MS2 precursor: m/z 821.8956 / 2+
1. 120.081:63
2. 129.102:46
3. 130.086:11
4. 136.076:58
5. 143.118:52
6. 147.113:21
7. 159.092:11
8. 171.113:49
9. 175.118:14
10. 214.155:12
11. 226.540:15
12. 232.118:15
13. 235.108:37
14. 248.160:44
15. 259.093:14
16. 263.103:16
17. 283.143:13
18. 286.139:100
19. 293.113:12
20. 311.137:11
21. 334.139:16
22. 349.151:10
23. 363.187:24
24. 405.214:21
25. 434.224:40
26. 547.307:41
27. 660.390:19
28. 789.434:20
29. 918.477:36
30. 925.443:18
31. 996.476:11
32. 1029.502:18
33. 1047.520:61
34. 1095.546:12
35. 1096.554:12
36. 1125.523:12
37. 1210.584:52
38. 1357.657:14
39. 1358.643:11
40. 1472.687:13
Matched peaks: {"y1 +K": 147.11, "y2 +T": 248.16, "y3 +D": 363.19, "y4 +A": 434.22, "y5 +L": 547.31, "y6 +I": 660.39, "y7 +E": 789.43, "y8 +E": 918.48, "y9 +E": 1047.52, "y10 +Y": 1210.58, "y11 +F": 1357.66, "y12 +D": 1472.69, "b2 +VA": 171.11, "b3 +D": 286.14, "y1-H2O": 129.10, "y1-NH3": 130.09, "y9-H2O": 1029.50, "a2": 143.12, "int. DF-CO": 235.11, "int. EE": 259.09, "int. DF": 263.10, "int. FY-CO": 283.14, "int. YE": 293.11, "int. FY": 311.14, "int. ADF": 334.14, "imm. F": 120.08, "imm. Y": 136.08}
Proposed sequence: VADFYEEEILADTK (confident)
Mods: none
Elemental formula: C74H111N15O27
Calculated mass: 1641.7774 Da
Mass error: -0.4 ppm
Cleavages seen: 12 of 13
Source protein: Type II secretory pathway, component PulF (Ferpe_1670, H9UDY5)

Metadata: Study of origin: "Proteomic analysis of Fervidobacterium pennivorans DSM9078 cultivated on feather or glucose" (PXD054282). The sample was taken from Fervidobacterium pennivorans DSM 9078. Conditions of this sample: strain: DSM 9078; genome: CP003260. Digestion: trypsin. Analysis was carried out on Orbitrap Exploris 480.